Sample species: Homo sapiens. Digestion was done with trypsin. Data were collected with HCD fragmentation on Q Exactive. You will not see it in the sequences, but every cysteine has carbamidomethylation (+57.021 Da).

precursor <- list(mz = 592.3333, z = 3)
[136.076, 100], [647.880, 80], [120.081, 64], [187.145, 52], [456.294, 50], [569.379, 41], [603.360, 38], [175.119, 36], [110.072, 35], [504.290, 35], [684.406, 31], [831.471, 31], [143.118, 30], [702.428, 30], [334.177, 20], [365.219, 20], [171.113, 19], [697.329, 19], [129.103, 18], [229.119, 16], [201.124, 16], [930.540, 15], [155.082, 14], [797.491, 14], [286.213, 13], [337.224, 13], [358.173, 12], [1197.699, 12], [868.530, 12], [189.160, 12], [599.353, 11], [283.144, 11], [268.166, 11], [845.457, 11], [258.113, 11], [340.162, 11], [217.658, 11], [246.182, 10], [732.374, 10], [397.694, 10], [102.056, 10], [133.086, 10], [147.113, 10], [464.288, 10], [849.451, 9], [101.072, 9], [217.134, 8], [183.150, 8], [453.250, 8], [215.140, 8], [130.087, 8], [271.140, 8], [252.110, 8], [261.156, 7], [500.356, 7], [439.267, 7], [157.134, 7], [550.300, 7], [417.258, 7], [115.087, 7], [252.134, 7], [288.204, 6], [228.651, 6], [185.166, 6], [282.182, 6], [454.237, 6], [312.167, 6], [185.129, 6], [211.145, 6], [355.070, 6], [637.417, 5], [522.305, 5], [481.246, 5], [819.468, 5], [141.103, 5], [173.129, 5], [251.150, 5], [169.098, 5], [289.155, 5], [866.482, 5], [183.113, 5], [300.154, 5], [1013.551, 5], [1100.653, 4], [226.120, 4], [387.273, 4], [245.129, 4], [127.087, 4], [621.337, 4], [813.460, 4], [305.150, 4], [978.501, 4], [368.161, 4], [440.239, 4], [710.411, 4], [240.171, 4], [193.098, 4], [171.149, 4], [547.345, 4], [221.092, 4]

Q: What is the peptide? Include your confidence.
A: DK(gg)PGAGGPLALDIPALR (prob. 99%)

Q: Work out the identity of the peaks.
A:
456.294,y4
569.379,y5
175.119,y1
684.406,y6
697.329,b7
797.491,y7
358.173,b2
868.530,y8
283.144,b5-H2O++
268.166,internal GPL
340.162,b2-H2O
397.694,b8++
439.267,y4-NH3
288.204,y2
228.651,y4++
282.182,internal PLA
454.237,b9++
481.246,b10-NH3++
300.154,internal ALD
226.120,internal PGA
978.501,b10

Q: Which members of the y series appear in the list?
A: y1, y2, y4, y5, y6, y7 and y8.

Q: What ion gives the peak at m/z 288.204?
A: Ion y2 is the peak at m/z 288.204: the last 2 residues (LR), charge 1+.

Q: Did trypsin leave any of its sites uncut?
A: Missed sites: 0.